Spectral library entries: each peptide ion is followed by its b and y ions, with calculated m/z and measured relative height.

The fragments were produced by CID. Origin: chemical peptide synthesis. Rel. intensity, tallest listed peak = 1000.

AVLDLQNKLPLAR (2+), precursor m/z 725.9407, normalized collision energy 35
- 246.156   19 y2
- 284.197   16 b3
- 349.240   6 y6++
- 359.240   15 y3
- 399.224   108 b4
- 406.261   12 y7++
- 456.293   1000 y4
- 470.290   30 y8++
- 498.298   5 b9++
- 512.308   74 b5
- 526.832   383 y9++
- 546.824   8 b10++
- 569.377   527 y5
- 584.346   227 y10++
- 603.366   17 b11++
- 640.888   363 y11++
- 690.422   49 y12++
- 697.472   253 y6
- 754.409   44 b7
- 811.515   387 y7
- 882.504   102 b8
- 939.573   332 y8
- 995.588   545 b9
- 1052.657   131 y9
- 1092.641   12 b10
- 1167.684   113 y10
- 1205.725   35 b11
- 1276.762   69 b12
- 1280.769   50 y11

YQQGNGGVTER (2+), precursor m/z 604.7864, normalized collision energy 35
- 175.119   15 y1
- 281.153   1 y5++
- 292.129   414 b2
- 304.162   63 y2
- 395.196   1 y8++
- 405.209   311 y3
- 420.188   122 b3
- 459.225   125 y9++
- 477.209   34 b4
- 504.278   55 y4
- 523.255   88 y10++
- 561.299   104 y5
- 591.252   66 b5
- 618.321   216 y6
- 648.274   23 b6
- 705.295   10 b7
- 732.363   95 y7
- 789.385   575 y8
- 804.363   67 b8
- 905.411   15 b9
- 917.444   1000 y9
- 1034.454   37 b10
- 1045.502   1 y10

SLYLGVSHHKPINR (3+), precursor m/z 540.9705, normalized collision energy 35
- 175.119   13 y1
- 201.123   72 b2
- 250.153   8 y4++
- 289.162   4 y2
- 314.200   16 y5++
- 364.187   131 b3
- 382.730   45 y6++
- 402.246   9 y3
- 429.229   21 b8++
- 451.259   27 y7++
- 477.271   50 b4
- 494.775   95 y8++
- 499.299   161 y4
- 561.806   73 b10++
- 572.820   367 y10++
- 610.333   7 b11++
- 627.394   26 y5
- 629.362   445 y11++
- 633.361   31 b6
- 666.875   20 b12++
- 710.894   1000 y12++
- 720.393   8 b7
- 764.453   15 y6
- 767.436   11 y13++
- 857.452   14 b8
- 901.511   5 y7
- 988.544   1 y8
- 994.510   5 b9
- 1122.605   2 b10
- 1144.633   1 y10

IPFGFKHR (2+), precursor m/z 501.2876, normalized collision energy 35
- 175.119   48 y1
- 211.144   28 b2
- 294.174   12 y4++
- 312.178   91 y2
- 322.685   9 y5++
- 345.702   1 b6++
- 358.213   20 b3
- 396.219   144 y6++
- 414.232   5 b7++
- 415.234   10 b4
- 440.273   29 y3
- 444.746   1000 y7++
- 562.302   15 b5
- 587.341   23 y4
- 644.363   90 y5
- 690.397   74 b6
- 791.431   149 y6
- 827.456   14 b7
- 888.484   27 y7

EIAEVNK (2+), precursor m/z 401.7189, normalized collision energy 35
- 147.113   85 y1
- 243.134   62 b2
- 245.137   62 y4++
- 261.156   468 y2
- 280.656   109 y5++
- 314.171   290 b3
- 360.224   1000 y3
- 443.214   70 b4
- 489.267   297 y4
- 542.282   43 b5
- 560.304   312 y5
- 656.325   97 b6
- 673.388   85 y6

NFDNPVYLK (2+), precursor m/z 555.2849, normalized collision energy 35
- 260.197   65 y2
- 262.119   285 b2
- 310.194   3 y5++
- 367.216   4 y6++
- 377.146   55 b3
- 423.260   145 y3
- 491.188   91 b4
- 498.263   159 y8++
- 522.329   12 y4
- 588.241   4 b5
- 619.381   212 y5
- 687.310   61 b6
- 733.424   188 y6
- 848.451   1000 y7
- 850.373   46 b7
- 963.457   40 b8
- 995.520   14 y8

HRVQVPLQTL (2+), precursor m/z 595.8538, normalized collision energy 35
- 233.150   54 y2
- 294.167   59 b2
- 310.685   6 b5++
- 359.211   34 b6++
- 361.208   38 y3
- 393.236   21 b3
- 415.753   66 b7++
- 474.292   7 y4
- 479.783   697 b8++
- 521.294   427 b4
- 527.324   3 y9++
- 530.307   501 b9++
- 571.345   679 y5
- 620.363   1000 b5
- 670.413   72 y6
- 717.415   19 b6
- 798.472   8 y7
- 830.500   184 b7
- 897.540   26 y8
- 958.558   140 b8
- 1053.641   10 y9
- 1059.606   2 b9

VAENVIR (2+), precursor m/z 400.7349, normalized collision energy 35
- 171.113   327 b2
- 175.119   155 y1
- 251.161   1 y4++
- 288.203   201 y2
- 300.155   67 b3
- 315.682   39 y5++
- 351.201   46 y6++
- 387.271   62 y3
- 414.198   30 b4
- 501.314   237 y4
- 513.267   82 b5
- 626.351   54 b6
- 630.357   1000 y5
- 701.394   220 y6